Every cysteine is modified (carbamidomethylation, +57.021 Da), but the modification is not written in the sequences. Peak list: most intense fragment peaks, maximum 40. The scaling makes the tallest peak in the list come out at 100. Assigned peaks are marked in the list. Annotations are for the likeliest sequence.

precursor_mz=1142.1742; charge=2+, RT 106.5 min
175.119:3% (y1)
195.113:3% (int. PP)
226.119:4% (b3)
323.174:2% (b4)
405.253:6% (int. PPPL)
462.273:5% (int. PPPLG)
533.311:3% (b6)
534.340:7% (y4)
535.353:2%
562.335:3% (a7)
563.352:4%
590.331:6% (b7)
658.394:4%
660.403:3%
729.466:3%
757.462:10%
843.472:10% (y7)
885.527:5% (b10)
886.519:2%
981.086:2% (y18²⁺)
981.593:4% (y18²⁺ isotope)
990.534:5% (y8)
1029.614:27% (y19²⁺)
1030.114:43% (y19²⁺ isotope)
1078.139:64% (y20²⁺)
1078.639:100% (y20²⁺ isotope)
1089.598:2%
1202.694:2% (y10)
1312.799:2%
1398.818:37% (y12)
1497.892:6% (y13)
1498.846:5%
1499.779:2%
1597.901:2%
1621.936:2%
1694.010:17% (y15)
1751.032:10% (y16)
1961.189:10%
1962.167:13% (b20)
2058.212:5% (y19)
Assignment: GAPPPLGPVVPVLVFPPDLVFR
Est. probability: 99%
Competing matches: none found
Formula: C113H175N25O25
Calculated monoisotopic mass: 2282.3191 Da
Precursor mass error: +6.5 ppm
Intensity explained: 88%
Source protein: Motile sperm domain-containing protein 3 (MOSPD3, O75425)
Location: 23-44
Species: Homo sapiens

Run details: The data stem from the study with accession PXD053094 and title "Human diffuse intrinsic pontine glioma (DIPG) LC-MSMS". The analysed material came from Homo sapiens. Protein digestion was performed with trypsin. Instrument: Q Exactive HF (fragmentation by HCD).